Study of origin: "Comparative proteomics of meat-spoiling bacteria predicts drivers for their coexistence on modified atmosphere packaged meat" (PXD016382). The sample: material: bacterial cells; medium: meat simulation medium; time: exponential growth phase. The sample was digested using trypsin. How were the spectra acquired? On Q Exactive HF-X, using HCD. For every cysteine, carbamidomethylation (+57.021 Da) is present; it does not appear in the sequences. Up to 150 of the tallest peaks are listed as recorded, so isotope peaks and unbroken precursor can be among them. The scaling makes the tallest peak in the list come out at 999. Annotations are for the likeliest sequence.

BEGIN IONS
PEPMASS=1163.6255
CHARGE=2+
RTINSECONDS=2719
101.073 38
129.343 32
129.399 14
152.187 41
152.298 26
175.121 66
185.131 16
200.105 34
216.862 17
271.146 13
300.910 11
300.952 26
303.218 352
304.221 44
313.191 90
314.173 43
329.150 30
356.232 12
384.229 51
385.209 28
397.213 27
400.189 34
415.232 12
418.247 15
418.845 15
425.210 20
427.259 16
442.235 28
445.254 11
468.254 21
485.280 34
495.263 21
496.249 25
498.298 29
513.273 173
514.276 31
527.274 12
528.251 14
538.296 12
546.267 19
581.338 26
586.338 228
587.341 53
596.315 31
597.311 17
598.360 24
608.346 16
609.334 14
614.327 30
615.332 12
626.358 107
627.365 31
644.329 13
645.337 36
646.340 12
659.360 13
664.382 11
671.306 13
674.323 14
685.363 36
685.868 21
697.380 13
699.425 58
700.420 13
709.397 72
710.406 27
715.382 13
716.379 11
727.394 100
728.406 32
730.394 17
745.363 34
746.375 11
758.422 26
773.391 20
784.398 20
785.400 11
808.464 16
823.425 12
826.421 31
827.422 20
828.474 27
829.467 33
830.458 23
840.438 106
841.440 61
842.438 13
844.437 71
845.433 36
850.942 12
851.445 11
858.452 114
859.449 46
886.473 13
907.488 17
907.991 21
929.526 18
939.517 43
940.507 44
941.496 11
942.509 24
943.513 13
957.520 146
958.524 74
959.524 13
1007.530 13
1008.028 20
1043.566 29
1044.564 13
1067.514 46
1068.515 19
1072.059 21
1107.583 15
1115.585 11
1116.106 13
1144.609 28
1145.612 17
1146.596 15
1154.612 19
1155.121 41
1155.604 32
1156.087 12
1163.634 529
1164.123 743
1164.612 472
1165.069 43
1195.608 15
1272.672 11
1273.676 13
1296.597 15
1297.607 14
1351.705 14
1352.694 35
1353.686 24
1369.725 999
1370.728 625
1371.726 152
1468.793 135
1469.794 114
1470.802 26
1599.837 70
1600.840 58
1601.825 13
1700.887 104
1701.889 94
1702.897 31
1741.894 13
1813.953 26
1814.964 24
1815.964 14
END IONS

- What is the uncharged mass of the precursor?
  The neutral mass is 2325.236 Da, from (m/z − 1.00728) × 2.

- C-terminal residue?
  The residue is arginine (R).

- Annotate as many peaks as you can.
  175.121 (y1+ +R), 303.218 (y2+ +K), 418.247 (y3+ +D), 586.338 (y5+ +PA), 699.425 (y6+ +L), 828.474 (y7+ +E), 942.509 (y8+ +N), 1043.566 (y9+ +T), 1144.609 (y10+ +T), 1272.672 (y11+ +Q), 1369.725 (y12+ +P), 685.363 (y12++), 1468.793 (y13+ +V), 1599.837 (y14+ +M), 1700.887 (y15+ +T), 850.942 (y15++), 907.488 (y16++ +I), 1007.530 (y18++ +AE), 185.131 (b2+ +LA), 313.191 (b3+ +Q), 384.229 (b4+ +A), 513.273 (b5+ +E), 626.358 (b6+ +I), 858.452 (b8+ +TM), 957.520 (b9+ +V), 1351.705 (y12-H2O+), 1352.694 (y12-NH3+), 495.263 (b5-H2O+), 496.249 (b5-NH3+), 608.346 (b6-H2O+), 609.334 (b6-NH3+), 709.397 (b7-H2O+), 840.438 (b8-H2O+), 939.517 (b9-H2O+), 356.232 (a4+), 485.280 (a5+), 598.360 (a6+), 830.458 (a8+), 929.526 (a9+), 1154.612 (prec-H2O++), 200.105 (int(AQ)), 271.146 (int(AQA)), 314.173 (int(AEI)), 329.150 (int(QAE)), 397.213 (int(LPAD)), 400.189 (int(AQAE)), 442.235 (int(QAEI)), 445.254 (int(ITMV)), 671.306 (int(PQTTNE)), 101.073 (imm. Q), 304.221 (y2+ isotope), 514.276 (b5+ isotope), 587.341 (y5+ isotope), 627.365 (b6+ isotope), 685.868 (y12++ isotope), 710.406 (b7-H2O+ isotope), 841.440 (b8-H2O+ isotope), 842.438 (b8-H2O+ 2nd isotope), 851.445 (y15++ isotope), 859.449 (b8+ isotope), 907.991 (y16++ isotope), 943.513 (y8+ isotope), 958.524 (b9+ isotope), 959.524 (b9+ 2nd isotope), 1008.028 (y18++ isotope), 1044.564 (y9+ isotope), 1145.612 (y10+ isotope), 1155.121 (prec-H2O++ isotope), 1273.676 (y11+ isotope), 1353.686 (y12-NH3+ isotope), 1370.728 (y12+ isotope), 1371.726 (y12+ 2nd isotope), 1469.794 (y13+ isotope), 1470.802 (y13+ 2nd isotope), 1600.840 (y14+ isotope), 1701.889 (y15+ isotope), 1702.897 (y15+ 2nd isotope)

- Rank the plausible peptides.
  #1 LAQAEITMVPQTTNELPADKR | 99%

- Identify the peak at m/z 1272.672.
  You are looking at y11+ at m/z 1272.672, which corresponds to the last 11 residues (QTTNELPADKR), charge 1+.

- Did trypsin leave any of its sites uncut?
  The number of missed sites is 1: after K20.

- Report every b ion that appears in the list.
  b2, b3, b4, b5, b6, b8 and b9.